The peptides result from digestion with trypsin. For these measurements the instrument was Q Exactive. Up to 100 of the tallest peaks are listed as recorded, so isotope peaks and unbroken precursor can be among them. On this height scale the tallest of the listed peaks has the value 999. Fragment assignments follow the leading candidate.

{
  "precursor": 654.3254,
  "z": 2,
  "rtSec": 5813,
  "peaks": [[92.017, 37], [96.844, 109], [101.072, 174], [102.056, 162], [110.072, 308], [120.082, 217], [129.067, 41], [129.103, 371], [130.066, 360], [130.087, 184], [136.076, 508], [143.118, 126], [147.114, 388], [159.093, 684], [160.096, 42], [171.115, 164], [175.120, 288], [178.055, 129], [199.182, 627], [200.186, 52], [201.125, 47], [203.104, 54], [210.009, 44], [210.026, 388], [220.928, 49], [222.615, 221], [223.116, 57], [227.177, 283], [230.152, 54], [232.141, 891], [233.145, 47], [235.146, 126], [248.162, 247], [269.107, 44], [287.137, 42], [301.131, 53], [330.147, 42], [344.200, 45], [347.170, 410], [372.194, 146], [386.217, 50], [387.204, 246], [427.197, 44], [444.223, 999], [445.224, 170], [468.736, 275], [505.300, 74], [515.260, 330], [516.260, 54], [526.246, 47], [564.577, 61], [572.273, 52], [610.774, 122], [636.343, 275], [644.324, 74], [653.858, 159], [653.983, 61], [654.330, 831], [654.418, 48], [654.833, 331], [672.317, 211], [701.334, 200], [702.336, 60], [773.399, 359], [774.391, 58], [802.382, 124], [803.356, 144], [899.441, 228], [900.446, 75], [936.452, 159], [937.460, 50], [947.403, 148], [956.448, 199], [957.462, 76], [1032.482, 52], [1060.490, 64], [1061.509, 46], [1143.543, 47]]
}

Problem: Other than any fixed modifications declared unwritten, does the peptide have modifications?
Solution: Yes, the peptide has cyclisation to pyroglutamate on the N-terminus.

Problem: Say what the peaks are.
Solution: 101.072 [imm(Q)] | 110.072 [imm(H)] | 120.082 [imm(F)] | 129.103 [y1-H2O] | 130.087 [y1-NH3] | 136.076 [imm(Y)] | 147.114 [y1] | 230.152 [y2-H2O] | 248.162 [y2] | 344.200 [a3] | 372.194 [b3] | 387.204 [y7^2] | 468.736 [y8^2] | 505.300 [y5] | 572.273 [b10-H2O^2] | 636.343 [y6] | 644.324 [a5] | 654.330 [precursor^2] | 654.833 [precursor^2 iso1] | 672.317 [b5] | 773.399 [y7] | 803.356 [b6] | 947.403 [b8] | 1060.490 [b9] | 1143.543 [b10-H2O]

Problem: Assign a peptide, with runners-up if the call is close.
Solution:
1. [Gln->pyro-Glu]-QFIYHMSGLTK (confidence 99%)